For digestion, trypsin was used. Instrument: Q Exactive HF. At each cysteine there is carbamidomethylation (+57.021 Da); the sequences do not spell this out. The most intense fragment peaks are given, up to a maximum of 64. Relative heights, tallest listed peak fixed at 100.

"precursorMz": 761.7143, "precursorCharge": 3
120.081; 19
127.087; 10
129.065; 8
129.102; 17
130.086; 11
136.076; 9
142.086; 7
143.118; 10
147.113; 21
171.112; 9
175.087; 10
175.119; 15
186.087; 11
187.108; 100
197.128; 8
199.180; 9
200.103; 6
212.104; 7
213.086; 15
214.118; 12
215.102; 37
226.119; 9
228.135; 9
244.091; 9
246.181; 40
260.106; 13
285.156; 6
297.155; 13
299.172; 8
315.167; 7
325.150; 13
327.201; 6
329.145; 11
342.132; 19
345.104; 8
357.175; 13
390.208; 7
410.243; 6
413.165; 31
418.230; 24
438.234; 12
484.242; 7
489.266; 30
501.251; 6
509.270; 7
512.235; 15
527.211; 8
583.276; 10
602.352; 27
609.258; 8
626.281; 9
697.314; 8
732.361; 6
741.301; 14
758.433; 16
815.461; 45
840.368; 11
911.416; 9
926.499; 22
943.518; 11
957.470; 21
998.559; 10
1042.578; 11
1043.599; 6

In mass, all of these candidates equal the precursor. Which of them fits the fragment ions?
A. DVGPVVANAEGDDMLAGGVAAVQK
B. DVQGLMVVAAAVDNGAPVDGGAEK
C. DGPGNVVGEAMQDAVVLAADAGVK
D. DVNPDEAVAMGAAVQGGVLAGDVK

D.

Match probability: 99%
Fragment annotation:
147.11  y1
246.18  y2
418.23  y4
489.27  y5
602.35  y6
758.43  y8
815.46  y9
943.52  y10
1042.58  y11
215.10  b2
329.15  b3
741.30  b7
840.37  b8
911.42  b9
129.10  y1-H2O
130.09  y1-NH3
926.50  y10-NH3
187.11  a2
129.07  int GA
143.12  int AV-CO
171.11  int AV
186.09  int QG
200.10  int GAA
212.10  int NP
213.09  int PD
214.12  int VN
228.14  int VQ
244.09  int AGD
260.11  int AMG
285.16  int VQG
299.17  int AVQ
327.20  int GGVL
342.13  int PDE
357.18  int LAGD
413.17  int PDEA
512.24  int PDEAV
583.28  int PDEAVA